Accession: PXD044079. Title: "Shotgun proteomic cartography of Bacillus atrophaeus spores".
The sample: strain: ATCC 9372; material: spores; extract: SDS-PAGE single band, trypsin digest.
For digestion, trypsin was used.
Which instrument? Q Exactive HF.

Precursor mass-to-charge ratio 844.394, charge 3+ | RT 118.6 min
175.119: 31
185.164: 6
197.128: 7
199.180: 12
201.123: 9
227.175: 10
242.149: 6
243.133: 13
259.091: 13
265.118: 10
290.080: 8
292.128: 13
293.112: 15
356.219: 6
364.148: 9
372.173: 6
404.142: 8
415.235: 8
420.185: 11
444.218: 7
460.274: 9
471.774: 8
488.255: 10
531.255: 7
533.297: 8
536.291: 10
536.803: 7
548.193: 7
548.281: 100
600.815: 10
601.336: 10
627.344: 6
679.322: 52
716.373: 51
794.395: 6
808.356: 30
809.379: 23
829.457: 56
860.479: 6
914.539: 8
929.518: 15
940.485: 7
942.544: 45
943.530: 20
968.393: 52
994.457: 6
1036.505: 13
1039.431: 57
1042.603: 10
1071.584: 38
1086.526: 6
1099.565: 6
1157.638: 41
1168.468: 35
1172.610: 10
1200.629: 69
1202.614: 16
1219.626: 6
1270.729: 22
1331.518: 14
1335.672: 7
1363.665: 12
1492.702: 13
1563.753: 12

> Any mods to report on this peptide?
Yes - carbamidomethylation on C14.

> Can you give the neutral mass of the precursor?
The neutral mass is 2530.160 Da, from (m/z − 1.00728) × 3.

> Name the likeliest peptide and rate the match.
RISMLDLLEEYEAC[+57.0215]EMPFER (very high, 99%)

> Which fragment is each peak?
{"y4": 548.281, "b10": 1200.629, "y8": 1039.431, "b7": 829.457, "y5": 679.322, "y7": 968.393, "b6": 716.373, "b8": 942.544, "b9": 1071.584, "y9": 1168.468, "y1": 175.119, "y6": 808.356, "int(EY)": 293.112, "int(EE)": 259.091, "int(LE)": 243.133, "b13": 1563.753, "int(LL-CO)": 199.180, "int(EY-CO)": 265.118, "b10++": 600.815, "b9++": 536.291, "int(LL)": 227.175, "int(IS)": 201.123, "int(YEA)": 364.148, "b7++": 415.235, "int(C[+57.0215]E)": 290.080, "b8++": 471.774, "y4-NH3": 531.255, "int(LLE)": 356.219, "int(LEE)": 372.173}